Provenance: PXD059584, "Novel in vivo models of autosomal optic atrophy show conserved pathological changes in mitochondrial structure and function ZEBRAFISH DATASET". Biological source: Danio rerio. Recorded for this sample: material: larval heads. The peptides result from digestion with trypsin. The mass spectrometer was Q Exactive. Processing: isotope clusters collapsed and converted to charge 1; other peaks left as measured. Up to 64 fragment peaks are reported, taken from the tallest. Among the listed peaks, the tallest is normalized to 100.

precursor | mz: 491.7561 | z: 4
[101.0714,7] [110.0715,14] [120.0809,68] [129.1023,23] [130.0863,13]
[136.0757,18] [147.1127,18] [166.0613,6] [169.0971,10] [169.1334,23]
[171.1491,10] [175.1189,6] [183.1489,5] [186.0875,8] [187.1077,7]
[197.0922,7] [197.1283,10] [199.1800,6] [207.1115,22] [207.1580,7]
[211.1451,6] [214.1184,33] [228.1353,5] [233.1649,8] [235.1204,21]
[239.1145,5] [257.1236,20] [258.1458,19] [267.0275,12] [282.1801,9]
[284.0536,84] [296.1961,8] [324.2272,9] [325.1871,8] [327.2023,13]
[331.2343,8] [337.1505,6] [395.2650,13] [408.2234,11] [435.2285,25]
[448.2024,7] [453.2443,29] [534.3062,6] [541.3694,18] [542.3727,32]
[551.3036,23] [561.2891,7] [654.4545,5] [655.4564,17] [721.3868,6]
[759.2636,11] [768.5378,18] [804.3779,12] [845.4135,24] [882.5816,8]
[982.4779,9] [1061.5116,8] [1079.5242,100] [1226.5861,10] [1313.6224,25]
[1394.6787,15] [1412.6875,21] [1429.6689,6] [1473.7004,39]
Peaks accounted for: 147.1127 y1 +K; 448.2024 y4 +GDE; 561.2891 y5 +L; 845.4135 y7 +FH; 982.4779 y8 +H; 1079.5242 y9 +P; 1226.5861 y10 +F; 1313.6224 y11 +S; 1412.6875 y12 +V; 186.0875 b2 +QG; 257.1236 b3 +A; 453.2443 b5 +PV; 129.1023 y1-H2O; 130.0863 y1-NH3; 258.1458 y2-H2O; 1061.5116 y9-H2O; 1394.6787 y12-H2O; 239.1145 b3-H2O; 337.1505 b4-NH3; 435.2285 b5-H2O; 534.3062 b6-H2O; 721.3868 b8-NH3; 101.0714 a1; 169.0971 int AP; 169.1334 int PV-CO; 187.1077 int VS; 197.1283 int PV; 235.1204 int PH; 296.1961 int PVV; 325.1871 int GAPV; 395.2650 int PVVV; 110.0715 immonium H; 120.0809 immonium F
Shortlist:
1. QGAPVVVSFPHFHLGDEK, probability 0.99
Modifications: none | Elemental formula: C91H134N24O25 | Calculated monoisotopic mass: 1962.9952 Da | Error: +0.0 ppm | Cleavages seen: 12 of 17 | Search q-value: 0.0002 | Protein: Lysosome membrane protein 2 isoform X1 (scarb2b, A0A2R8Q7M1) | Position in protein: 339-356 | Taxon: Danio rerio | Observed mass: 1962.995 Da | Order not shown by the fragments: Q1-G2, P4-V5, F12-H13, G15-E17